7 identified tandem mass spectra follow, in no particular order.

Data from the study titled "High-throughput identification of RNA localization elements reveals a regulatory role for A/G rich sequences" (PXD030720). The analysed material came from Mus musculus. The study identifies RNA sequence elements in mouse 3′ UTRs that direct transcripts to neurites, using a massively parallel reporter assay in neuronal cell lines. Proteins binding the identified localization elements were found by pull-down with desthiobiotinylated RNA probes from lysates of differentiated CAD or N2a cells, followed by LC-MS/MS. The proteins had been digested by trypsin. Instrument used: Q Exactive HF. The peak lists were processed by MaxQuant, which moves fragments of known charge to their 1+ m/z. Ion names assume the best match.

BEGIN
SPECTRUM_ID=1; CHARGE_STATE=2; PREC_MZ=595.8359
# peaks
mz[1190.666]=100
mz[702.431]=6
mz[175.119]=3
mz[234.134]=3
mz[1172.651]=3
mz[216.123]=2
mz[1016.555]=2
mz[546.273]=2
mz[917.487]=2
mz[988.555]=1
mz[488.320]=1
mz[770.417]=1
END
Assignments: p 1190.666, y6 702.431, y1 175.119, b10 1016.555, b9 917.487, a10 988.555, b8 770.417
Proposed sequence: SSTGRPIAFVR
P(correct): 90%

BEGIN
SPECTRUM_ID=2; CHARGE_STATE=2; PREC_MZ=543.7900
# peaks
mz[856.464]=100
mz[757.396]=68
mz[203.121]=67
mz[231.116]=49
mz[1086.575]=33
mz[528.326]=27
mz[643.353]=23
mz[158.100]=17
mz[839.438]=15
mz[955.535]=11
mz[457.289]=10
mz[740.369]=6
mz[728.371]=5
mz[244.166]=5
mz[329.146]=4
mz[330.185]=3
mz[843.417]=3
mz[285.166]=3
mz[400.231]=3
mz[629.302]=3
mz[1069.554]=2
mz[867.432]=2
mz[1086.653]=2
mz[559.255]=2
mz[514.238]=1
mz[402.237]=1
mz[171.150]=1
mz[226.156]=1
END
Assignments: y7 856.464, a2 203.121, b2 231.116, p 1086.575, y7-NH3 839.438, y8 955.535
Proposed sequence: MVSHSELRK
P(correct): 85%
Alternative assignments: something unlisted (confidence 15%)

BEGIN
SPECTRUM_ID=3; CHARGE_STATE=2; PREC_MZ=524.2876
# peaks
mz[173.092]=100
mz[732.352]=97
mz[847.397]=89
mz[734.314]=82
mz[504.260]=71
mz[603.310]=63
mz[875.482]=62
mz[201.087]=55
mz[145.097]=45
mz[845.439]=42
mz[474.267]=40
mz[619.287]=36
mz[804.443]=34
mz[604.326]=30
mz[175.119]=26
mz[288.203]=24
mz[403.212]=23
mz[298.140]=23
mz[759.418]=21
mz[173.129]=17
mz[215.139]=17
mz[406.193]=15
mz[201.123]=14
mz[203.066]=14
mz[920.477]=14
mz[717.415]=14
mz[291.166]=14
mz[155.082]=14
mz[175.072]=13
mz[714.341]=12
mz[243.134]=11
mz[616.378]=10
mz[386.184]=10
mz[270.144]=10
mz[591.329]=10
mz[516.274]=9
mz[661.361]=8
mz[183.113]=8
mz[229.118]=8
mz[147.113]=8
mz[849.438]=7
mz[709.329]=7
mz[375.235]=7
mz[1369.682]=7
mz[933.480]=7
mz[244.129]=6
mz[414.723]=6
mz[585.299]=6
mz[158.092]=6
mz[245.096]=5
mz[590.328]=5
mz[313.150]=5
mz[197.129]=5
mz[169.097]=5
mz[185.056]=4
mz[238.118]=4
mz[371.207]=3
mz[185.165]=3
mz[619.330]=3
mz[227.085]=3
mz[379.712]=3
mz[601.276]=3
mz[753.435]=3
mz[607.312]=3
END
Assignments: b2 173.092, y9 875.482, a2 145.097, y8 804.443, y6 604.326, y4 406.193, y7 717.415, y3 291.166, b2-H2O 155.082, y1 147.113, b3 244.129, b4-H2O 313.150
Proposed sequence: TAASLVVDSGK
P(correct): 99%

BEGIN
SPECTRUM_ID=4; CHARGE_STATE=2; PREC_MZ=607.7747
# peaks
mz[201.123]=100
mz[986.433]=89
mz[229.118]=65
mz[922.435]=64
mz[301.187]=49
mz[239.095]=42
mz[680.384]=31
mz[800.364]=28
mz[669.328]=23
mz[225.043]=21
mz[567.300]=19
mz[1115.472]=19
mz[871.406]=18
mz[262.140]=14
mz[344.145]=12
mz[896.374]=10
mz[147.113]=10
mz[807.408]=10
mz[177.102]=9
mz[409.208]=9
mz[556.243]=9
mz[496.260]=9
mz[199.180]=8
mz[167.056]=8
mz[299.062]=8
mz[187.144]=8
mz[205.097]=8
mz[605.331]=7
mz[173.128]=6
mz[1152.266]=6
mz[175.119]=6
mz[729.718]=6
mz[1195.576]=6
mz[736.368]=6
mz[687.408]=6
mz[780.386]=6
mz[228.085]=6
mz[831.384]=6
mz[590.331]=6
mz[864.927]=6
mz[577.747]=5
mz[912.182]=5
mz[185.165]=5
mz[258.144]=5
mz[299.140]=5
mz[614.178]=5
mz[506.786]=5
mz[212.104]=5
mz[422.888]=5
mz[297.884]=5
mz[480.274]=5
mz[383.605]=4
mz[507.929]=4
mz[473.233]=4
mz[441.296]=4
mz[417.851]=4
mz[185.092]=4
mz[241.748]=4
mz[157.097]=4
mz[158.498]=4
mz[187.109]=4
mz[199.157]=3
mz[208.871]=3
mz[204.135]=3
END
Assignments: a2 201.123, y8 986.433, b2 229.118, y8-CH4SO 922.435, y6 800.364, y5 669.328, y9 1115.472, y7 871.406, y2 262.140, b3 344.145, y1 147.113, y7-CH4SO 807.408, y3 409.208, y4 556.243, y5-CH4SO 605.331, y6-CH4SO 736.368
Proposed sequence: VEDAMLM(ox)FDK
P(correct): 99%

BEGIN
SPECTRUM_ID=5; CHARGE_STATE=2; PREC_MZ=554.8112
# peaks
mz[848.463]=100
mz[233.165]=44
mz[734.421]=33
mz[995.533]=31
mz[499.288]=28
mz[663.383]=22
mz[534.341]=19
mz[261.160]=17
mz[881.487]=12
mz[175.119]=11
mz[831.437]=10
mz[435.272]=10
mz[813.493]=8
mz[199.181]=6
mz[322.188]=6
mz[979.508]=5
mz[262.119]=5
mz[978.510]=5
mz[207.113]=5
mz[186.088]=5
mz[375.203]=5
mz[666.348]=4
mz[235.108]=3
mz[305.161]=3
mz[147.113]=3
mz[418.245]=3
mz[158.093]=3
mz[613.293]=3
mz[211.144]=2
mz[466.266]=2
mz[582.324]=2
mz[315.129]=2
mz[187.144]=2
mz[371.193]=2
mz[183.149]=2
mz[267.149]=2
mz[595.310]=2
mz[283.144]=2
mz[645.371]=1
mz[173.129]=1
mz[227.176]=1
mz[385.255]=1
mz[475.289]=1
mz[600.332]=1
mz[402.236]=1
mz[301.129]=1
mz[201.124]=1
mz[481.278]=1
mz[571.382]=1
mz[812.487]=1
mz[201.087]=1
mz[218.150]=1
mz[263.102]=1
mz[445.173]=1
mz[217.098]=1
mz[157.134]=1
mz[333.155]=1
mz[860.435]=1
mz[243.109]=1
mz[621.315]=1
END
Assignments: y7 848.463, a2 233.165, y6 734.421, y8 995.533, y5 663.383, y4 534.341, b2 261.160, y1 175.119, y7-NH3 831.437, y3 435.272, y2 322.188, y8-NH3 isotope 979.508, int(FN) 262.119, y8-NH3 978.510, int(NA) 186.088, b3 375.203, y2-NH3 305.161, y3-NH3 418.245, y1-NH3 158.093, int(NAE) 315.129, y5-H2O 645.371, int(AE) 201.087, int(FNA) 333.155
Proposed sequence: IFNAEVLFR
P(correct): 99%

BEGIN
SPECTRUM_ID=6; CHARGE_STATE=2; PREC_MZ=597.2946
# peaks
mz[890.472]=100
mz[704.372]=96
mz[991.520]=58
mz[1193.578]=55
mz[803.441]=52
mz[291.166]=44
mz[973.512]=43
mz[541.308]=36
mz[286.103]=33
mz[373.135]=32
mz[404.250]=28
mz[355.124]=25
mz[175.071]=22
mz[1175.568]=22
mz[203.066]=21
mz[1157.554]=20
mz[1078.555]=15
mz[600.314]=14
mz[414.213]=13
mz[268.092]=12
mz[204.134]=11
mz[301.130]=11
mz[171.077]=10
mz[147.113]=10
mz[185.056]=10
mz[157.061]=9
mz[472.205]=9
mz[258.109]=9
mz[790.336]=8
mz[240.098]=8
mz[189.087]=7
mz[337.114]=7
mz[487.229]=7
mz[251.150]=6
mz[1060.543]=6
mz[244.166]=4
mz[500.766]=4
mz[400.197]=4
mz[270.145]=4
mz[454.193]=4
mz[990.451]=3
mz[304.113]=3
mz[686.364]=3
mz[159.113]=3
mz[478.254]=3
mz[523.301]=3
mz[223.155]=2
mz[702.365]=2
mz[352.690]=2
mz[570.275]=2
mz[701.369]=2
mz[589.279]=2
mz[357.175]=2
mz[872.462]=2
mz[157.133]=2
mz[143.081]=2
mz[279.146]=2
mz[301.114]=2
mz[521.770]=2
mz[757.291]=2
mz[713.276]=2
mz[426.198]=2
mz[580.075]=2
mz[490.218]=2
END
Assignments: y8 890.472, y6 704.372, y9 991.520, p 1193.578, y7 803.441, y3 291.166, y9-H2O 973.512, y5 541.308, b3-H2O 286.103, b4-H2O 373.135, y4 404.250, a2 175.071, b2 203.066, y10 1078.555, int(YHI) 414.213, y2 204.134, int(YH) 301.130, int(ST-H2O) 171.077, y1 147.113, b2-H2O 185.056, b5-H2O 472.205, b7 790.336, int(ST) 189.087, int(SVYH) 487.229, int(HI) 251.150, y10-H2O 1060.543, int(VYH) 400.197, b9 990.451, b3 304.113, y6-H2O 686.364, y5-H2O 523.301, int(HI-CO) 223.155, y6++ 352.690, y8-H2O 872.462, b5 490.218
Proposed sequence: DSTSVYHISGK
P(correct): 99%

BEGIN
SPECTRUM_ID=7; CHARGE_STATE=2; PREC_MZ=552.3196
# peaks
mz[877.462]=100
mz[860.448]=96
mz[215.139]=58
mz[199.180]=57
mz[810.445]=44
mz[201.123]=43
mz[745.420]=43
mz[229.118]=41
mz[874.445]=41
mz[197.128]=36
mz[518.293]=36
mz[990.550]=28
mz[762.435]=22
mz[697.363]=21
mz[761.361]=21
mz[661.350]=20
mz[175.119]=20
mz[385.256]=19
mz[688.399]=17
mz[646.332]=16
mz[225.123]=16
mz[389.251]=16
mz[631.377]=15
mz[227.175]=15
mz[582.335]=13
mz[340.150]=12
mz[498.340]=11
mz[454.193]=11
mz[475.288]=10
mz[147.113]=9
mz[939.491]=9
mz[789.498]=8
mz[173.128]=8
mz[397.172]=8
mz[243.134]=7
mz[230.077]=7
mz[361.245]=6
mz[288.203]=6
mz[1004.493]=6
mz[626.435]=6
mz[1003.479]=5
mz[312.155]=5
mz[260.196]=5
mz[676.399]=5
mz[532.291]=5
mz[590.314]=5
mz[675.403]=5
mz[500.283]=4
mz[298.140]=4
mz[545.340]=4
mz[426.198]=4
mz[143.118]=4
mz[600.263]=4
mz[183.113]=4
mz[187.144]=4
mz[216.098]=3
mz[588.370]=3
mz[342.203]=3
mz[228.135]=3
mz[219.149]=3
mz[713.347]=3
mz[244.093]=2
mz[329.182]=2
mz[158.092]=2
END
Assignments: y8 877.462, a2 199.180, y9 990.550, y7 762.435, b2 227.175, y4 475.288, y1 147.113, y3 361.245, y2 260.196, y6 675.403, y5 588.370, b3 342.203, int(INT) 329.182
Proposed sequence: ILDSSINTLK
P(correct): 99%